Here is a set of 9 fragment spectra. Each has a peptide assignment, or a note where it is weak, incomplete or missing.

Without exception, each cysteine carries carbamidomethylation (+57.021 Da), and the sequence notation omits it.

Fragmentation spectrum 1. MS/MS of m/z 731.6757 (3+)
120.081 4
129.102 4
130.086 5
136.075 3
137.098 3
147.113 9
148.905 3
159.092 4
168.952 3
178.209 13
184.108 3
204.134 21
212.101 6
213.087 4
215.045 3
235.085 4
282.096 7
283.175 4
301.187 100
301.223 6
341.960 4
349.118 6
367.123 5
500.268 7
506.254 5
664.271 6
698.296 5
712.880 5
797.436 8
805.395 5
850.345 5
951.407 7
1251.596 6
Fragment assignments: no ion series assigned
Proposed peptide: not identified

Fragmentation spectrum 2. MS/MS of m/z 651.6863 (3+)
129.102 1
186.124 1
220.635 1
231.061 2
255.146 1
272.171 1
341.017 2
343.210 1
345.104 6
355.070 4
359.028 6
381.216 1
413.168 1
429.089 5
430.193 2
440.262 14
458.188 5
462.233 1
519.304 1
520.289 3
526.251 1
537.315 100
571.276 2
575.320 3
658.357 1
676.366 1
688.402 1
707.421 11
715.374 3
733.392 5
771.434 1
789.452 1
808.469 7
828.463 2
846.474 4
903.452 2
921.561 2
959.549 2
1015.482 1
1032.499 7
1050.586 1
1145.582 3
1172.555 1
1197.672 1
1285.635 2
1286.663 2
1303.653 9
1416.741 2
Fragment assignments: 808.47 (y7), 1050.59 (y9 +EL), 903.45 (b7), 1032.50 (b8 +E), 1145.58 (b9 +L), 129.10 (y1-H2O), 1015.48 (b8-NH3)
Proposed peptide: RYNIIENELEKFASVK - 40%

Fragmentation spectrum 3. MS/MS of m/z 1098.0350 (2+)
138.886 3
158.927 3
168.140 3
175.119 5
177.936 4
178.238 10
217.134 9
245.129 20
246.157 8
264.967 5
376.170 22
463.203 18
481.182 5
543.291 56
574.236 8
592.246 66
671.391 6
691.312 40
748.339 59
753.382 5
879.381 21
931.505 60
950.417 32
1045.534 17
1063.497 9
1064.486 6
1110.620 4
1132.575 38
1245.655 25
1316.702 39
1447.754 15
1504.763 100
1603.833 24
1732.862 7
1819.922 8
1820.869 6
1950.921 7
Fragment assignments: no ion series assigned
Proposed peptide: unidentified

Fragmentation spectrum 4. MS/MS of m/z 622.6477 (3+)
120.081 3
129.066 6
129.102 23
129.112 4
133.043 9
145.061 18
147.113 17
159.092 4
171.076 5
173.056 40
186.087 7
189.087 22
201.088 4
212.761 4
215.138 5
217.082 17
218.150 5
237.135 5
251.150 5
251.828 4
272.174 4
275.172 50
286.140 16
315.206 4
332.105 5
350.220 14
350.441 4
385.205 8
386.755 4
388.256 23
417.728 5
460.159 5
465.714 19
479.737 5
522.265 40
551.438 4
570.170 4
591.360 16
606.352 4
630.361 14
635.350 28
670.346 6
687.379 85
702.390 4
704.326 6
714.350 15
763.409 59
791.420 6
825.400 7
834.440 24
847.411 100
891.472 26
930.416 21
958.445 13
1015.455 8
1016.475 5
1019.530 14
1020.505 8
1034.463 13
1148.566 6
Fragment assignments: no ion series assigned
Proposed peptide: none found

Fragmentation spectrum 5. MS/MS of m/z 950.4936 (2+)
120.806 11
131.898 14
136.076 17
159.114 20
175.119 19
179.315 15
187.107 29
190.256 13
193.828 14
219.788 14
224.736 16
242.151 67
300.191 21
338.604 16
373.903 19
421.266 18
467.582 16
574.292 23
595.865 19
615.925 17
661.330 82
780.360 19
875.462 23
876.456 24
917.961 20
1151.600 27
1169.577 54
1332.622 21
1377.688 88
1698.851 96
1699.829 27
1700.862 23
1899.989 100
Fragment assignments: no ion series assigned
Proposed peptide: not identified

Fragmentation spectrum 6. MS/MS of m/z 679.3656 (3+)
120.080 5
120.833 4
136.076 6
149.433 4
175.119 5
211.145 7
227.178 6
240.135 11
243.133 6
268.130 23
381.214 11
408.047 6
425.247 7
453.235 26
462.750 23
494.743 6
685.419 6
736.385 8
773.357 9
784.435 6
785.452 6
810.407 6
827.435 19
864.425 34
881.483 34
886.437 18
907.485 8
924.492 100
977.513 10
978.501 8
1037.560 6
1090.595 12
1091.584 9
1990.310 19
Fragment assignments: no ion series assigned
Proposed peptide: no peptide assigned

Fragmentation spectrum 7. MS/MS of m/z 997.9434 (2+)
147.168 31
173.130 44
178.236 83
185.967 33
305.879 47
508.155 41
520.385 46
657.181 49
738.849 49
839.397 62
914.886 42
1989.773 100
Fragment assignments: 839.40 (y6)
Proposed peptide: SHQTTTDGAQEYERDTR - 45%

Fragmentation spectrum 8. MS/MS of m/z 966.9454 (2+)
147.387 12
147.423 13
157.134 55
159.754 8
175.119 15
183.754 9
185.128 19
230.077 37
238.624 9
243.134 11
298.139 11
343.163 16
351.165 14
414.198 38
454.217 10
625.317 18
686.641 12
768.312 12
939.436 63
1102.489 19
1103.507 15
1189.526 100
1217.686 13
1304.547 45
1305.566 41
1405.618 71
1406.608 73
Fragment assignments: no ion series assigned
Proposed peptide: none found

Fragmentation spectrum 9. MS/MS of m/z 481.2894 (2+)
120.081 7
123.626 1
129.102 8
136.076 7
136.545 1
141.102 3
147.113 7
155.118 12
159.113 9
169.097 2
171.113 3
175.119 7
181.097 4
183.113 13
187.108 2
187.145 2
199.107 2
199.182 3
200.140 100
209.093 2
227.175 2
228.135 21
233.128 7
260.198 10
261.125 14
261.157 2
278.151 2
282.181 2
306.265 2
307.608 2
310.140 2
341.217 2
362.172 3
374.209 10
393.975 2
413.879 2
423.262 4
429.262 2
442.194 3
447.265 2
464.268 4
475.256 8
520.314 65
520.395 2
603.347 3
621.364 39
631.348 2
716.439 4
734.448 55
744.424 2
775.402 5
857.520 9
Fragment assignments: 147.11 (y1 +K), 260.20 (y2 +L), 423.26 (y3 +Y), 520.31 (y4 +P), 621.36 (y5 +T), 734.45 (y6 +I), 228.14 (b2 +NI), 341.22 (b3 +I), 129.10 (y1-H2O), 603.35 (y5-H2O), 716.44 (y6-H2O), 200.14 (a2), 171.11 (TP-CO internal), 181.10 (TP-H2O internal), 199.11 (TP internal), 199.18 (II-CO internal), 227.18 (II internal), 233.13 (PY-CO internal), 261.13 (PY internal), 362.17 (TPY internal), 374.21 (PYL internal), 475.26 (ITPY internal), 136.08 (Imm-Y)
Proposed peptide: NIITPYLK - 95%
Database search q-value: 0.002; Residues whose order the peaks leave open: N1-I2

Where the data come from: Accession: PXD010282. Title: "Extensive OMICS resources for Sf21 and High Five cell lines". Organisms in this study: Spodoptera frugiperda and Trichoplusia ni. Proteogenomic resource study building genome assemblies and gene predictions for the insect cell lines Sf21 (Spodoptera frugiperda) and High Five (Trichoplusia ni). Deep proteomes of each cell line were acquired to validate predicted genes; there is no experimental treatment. The proteins were cleaved with trypsin. Peaks come from MaxQuant's processed lists, in which most multiply charged fragments are given as 1+.